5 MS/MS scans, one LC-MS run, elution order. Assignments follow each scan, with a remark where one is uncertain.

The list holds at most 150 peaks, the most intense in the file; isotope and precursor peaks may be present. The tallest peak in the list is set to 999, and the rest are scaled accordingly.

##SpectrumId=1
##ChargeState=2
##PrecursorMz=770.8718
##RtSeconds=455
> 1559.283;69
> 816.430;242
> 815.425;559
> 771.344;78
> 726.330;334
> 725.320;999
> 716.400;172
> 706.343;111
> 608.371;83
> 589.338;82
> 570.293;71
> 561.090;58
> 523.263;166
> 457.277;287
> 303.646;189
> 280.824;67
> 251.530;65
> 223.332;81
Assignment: none found

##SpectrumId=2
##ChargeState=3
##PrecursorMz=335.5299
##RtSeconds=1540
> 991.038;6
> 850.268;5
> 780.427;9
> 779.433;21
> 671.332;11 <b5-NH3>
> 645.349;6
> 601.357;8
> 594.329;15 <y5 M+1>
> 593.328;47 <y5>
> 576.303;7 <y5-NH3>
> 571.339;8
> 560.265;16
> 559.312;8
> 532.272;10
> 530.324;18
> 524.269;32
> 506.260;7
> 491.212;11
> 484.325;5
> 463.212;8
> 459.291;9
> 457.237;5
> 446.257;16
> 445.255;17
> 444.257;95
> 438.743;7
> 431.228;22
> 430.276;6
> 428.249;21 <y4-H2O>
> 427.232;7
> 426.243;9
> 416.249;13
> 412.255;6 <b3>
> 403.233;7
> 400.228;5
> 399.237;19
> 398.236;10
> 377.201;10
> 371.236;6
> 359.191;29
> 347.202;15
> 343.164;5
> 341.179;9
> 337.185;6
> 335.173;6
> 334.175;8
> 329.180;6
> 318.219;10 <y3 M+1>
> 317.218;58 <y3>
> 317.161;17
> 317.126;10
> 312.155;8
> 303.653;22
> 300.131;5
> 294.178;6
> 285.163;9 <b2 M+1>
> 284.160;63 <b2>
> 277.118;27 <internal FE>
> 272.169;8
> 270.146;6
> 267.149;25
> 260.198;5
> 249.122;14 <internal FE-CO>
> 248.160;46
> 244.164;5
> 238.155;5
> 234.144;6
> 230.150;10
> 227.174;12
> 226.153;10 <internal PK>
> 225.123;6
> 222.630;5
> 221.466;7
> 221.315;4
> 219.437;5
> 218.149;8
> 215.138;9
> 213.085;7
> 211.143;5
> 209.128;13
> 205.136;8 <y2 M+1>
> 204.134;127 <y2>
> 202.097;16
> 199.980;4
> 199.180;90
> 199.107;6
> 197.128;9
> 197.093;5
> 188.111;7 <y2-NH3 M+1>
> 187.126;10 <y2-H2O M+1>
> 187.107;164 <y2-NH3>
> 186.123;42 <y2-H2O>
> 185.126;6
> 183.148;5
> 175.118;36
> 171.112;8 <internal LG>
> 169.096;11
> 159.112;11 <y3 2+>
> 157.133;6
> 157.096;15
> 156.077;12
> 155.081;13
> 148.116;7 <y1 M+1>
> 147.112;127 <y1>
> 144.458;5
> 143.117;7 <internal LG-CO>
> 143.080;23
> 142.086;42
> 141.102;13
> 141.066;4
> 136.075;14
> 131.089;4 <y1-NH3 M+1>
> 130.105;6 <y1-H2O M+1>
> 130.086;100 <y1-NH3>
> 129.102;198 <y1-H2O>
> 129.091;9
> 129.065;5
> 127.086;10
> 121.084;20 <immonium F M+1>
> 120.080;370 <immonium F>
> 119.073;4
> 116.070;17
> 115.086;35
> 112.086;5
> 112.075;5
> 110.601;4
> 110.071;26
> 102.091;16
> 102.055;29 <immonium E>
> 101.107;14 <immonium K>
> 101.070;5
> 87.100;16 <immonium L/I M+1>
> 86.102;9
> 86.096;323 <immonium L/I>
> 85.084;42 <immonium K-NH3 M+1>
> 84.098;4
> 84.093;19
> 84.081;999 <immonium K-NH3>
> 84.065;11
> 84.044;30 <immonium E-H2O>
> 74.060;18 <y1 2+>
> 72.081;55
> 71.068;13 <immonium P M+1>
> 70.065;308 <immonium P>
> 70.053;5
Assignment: K[+58.0055]PKFELGK 55%; or KPK[+58.0055]FELGK 20%; or something else 25%

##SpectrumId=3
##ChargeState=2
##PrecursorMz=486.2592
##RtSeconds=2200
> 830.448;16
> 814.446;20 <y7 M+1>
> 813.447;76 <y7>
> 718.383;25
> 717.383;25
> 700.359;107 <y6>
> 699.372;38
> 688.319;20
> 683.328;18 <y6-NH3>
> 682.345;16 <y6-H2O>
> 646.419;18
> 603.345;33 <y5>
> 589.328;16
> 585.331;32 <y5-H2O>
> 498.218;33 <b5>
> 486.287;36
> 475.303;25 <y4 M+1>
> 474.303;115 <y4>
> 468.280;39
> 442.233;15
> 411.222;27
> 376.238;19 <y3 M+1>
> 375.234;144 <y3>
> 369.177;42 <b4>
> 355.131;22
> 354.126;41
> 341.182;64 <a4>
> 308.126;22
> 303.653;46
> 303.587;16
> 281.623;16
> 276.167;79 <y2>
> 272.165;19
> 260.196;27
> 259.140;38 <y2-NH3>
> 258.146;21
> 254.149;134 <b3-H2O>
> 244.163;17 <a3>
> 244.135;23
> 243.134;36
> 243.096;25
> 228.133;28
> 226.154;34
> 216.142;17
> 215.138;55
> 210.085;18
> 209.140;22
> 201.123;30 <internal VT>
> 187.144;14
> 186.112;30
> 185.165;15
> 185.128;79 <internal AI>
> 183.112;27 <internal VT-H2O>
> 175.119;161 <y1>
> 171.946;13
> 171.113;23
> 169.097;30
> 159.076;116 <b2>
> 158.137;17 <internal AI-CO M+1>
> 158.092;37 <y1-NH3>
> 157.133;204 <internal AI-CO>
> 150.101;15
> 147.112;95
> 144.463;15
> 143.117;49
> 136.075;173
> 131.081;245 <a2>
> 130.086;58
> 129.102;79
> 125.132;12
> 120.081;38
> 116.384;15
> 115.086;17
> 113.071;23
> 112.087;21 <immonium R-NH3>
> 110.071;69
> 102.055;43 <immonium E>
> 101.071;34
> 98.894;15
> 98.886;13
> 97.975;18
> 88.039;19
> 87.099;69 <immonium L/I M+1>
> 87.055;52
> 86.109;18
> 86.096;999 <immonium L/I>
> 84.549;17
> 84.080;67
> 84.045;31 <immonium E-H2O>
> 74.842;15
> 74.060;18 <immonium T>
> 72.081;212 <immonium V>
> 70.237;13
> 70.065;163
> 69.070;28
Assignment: SAIN[-17.0265]EVVTR 75%; or something else 25%

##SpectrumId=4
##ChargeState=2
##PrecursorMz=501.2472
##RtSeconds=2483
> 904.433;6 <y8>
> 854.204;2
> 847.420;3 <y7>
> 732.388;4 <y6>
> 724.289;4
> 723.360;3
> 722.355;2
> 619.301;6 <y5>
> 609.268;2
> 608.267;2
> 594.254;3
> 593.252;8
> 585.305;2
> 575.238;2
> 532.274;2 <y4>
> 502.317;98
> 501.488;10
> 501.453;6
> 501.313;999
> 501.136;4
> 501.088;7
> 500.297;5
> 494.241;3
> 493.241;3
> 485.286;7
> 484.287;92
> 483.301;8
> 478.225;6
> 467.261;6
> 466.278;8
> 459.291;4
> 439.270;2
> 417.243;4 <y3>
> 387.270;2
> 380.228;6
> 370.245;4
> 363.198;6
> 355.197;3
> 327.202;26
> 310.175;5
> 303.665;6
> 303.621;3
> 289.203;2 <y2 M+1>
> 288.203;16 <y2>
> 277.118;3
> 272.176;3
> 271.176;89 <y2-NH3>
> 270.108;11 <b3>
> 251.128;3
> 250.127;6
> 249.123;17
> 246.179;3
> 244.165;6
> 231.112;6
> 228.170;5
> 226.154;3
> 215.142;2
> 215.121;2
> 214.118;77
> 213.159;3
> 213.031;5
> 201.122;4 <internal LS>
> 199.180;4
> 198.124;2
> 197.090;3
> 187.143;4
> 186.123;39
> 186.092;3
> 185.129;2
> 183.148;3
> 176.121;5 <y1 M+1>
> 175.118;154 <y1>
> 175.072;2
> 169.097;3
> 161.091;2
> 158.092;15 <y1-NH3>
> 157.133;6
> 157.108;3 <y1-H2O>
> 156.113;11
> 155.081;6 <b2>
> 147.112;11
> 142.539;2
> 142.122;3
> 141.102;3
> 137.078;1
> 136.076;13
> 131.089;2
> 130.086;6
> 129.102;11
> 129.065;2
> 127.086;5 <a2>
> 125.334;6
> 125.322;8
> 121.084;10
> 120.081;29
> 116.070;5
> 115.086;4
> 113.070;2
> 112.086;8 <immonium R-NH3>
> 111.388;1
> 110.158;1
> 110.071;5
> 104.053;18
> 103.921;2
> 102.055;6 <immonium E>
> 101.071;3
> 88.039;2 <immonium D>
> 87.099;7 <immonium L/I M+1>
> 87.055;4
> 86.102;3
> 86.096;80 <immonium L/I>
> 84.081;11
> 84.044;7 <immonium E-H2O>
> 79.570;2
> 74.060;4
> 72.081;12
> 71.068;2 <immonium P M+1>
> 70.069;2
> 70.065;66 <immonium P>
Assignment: PGDLSDELR 99%
Precursor error: -2.7 ppm | Intensity explained: 22% | Cleavages seen: 8 of 8 | Source protein: Splicing factor 3B subunit 2 (SF3B2, Q13435) | Protein positions: 606-614

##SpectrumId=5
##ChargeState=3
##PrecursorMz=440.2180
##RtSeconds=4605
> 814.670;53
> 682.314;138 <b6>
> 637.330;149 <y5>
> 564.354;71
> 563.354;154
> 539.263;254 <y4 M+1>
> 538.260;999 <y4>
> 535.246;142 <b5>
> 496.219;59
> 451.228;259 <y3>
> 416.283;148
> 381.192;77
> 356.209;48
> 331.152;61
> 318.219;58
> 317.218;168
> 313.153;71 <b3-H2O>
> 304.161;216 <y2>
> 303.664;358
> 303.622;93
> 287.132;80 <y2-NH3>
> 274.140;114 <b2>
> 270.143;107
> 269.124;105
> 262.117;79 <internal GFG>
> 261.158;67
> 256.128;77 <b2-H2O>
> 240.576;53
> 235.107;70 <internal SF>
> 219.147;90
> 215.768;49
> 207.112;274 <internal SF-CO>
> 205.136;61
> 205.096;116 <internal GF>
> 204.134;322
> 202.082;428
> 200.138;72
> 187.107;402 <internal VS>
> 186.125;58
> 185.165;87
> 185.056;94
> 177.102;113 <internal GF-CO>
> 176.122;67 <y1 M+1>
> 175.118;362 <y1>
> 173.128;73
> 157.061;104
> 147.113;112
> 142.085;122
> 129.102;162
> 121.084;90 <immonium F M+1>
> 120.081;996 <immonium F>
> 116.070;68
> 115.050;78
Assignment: SK[+58.0055]GFGFVSFER 70%; or something else 30%

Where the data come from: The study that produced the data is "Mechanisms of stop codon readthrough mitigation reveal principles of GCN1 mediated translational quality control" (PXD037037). The study covers Caenorhabditis elegans and Homo sapiens. Protease: trypsin. Precursors were fragmented using HCD; instrument: Q Exactive HF.